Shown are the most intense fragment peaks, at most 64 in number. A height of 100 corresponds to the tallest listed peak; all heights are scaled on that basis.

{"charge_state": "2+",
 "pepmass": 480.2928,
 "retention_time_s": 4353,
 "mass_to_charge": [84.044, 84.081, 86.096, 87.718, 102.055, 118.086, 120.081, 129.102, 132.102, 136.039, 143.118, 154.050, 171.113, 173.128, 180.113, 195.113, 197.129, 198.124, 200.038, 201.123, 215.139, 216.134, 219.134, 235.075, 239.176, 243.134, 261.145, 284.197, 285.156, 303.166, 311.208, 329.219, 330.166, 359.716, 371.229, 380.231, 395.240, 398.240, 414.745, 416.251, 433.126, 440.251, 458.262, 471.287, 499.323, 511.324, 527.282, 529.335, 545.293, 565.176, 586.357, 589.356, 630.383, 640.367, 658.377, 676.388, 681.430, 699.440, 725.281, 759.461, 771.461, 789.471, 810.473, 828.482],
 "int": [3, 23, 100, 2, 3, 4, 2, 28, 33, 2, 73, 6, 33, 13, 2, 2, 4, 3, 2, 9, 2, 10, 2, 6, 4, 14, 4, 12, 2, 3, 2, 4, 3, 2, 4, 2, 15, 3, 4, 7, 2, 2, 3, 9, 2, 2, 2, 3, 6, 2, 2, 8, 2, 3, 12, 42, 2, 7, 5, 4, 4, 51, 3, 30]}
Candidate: GLLSKSLEL
Probability correct: 99%
Modified residues: none | Molecular formula: C43H78N10O14 | Backbone bonds with an ion: 7 of 8 | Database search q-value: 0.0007 | Protein match: Guanine nucleotide exchange factor DBS (MCF2L, O15068) | Location: 452-460 | Species: Homo sapiens
What each peak is:
84.044  imm E-H2O
84.081  imm K-NH3
86.096  imm L/I
102.055  imm E
132.102  y1
143.118  a2
171.113  b2
173.128  int LS-CO
198.124  int SK-H2O
201.123  int LS
216.134  int SK
243.134  y2-H2O
261.145  y2
284.197  b3
285.156  int SKS-H2O
303.166  int SKS
311.208  int LSK-H2O
329.219  int LSK
330.166  int SLE
371.229  b4
395.240  y7++
414.745  b8++
416.251  int LSKS
458.262  int KSLE
471.287  prec-H2O++
499.323  b5
586.357  b6
589.356  y5
658.377  y6-H2O
676.388  y6
681.430  b7-H2O
699.440  b7
771.461  y7-H2O
789.471  y7
810.473  b8-H2O
828.482  b8

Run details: The sample was taken from Homo sapiens. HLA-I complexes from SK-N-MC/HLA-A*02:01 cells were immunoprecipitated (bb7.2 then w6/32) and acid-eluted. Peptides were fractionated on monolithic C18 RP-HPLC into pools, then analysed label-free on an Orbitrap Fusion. Recorded for this sample: run type: fraction series; strain: SK-N-MC expressing HLA-A*02:01; material: cells; health: Ewing sarcoma; treatment: interferon gamma; dose: 100 IU/mL; time: 24 h; extract: HLA class I peptides (bb7.2 immunoprecipitation); fraction: 7. Take into account that no protease digestion was applied to these peptides. Which instrument and fragmentation? Orbitrap Fusion and HCD.